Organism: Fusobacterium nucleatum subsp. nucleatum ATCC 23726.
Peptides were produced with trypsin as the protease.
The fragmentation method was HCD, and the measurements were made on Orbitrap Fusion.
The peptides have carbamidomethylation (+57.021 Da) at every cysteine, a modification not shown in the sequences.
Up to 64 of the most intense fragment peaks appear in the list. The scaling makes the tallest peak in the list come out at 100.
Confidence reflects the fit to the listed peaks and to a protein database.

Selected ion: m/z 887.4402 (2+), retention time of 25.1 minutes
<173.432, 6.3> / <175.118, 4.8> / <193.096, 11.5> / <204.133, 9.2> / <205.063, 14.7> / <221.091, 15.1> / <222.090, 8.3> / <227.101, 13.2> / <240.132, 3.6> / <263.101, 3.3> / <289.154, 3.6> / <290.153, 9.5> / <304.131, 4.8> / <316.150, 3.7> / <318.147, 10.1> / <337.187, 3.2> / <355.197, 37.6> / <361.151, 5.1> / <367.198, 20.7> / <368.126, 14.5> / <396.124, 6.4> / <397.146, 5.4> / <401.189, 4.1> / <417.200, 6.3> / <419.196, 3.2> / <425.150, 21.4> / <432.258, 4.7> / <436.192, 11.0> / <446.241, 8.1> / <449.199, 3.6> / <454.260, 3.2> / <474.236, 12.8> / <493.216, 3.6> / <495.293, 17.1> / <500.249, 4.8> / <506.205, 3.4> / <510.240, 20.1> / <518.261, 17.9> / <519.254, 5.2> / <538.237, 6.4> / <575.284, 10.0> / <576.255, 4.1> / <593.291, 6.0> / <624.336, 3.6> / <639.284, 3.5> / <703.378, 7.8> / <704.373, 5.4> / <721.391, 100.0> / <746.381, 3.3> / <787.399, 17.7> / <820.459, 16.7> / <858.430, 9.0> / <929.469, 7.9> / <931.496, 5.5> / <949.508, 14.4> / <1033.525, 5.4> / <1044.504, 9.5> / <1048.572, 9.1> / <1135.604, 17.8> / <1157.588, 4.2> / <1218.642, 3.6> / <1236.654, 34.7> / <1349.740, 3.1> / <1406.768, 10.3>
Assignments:
* 193.096 = a2
* 204.133 = y2
* 205.063 = internal-M[Oxidation]G
* 221.091 = b2
* 227.101 = internal-PE
* 304.131 = b3-CH4SO
* 316.150 = internal-SVE
* 318.147 = internal-M[Oxidation]GI
* 337.187 = internal-PEK-H2O
* 355.197 = internal-PEK
* 361.151 = b4-CH4SO
* 367.198 = y3
* 368.126 = b3
* 417.200 = internal-TSVE
* 419.196 = internal-M[Oxidation]GIT
* 425.150 = b4
* 474.236 = b5-CH4SO
* 495.293 = y4
* 510.240 = a5
* 518.261 = internal-PEKY
* 538.237 = b5
* 575.284 = b6-CH4SO
* 624.336 = y5
* 639.284 = b6
* 703.378 = y6-H2O
* 704.373 = y6-NH3
* 721.391 = y6
* 820.459 = y7
* 931.496 = y8-H2O
* 949.508 = y8
* 1048.572 = y9
* 1135.604 = y10
* 1218.642 = y11-H2O
* 1236.654 = y11
* 1349.740 = y12
* 1406.768 = y13
Peptide: GYM[Oxidation]GITSVEVPEKYGK, 99%
Modified residues: oxidation on M3; Formula: C79H124N18O26S; Monoisotopic mass: 1772.8655 Da; Error: +0.2 ppm; Intensity explained: 75%; Cleavages seen: 13 of 15; Protein: Uncharacterized protein (HMPREF0397_1289, D5RDK4); Location: 145-160; Organism: Fusobacterium nucleatum; Neutral mass: 1772.866 Da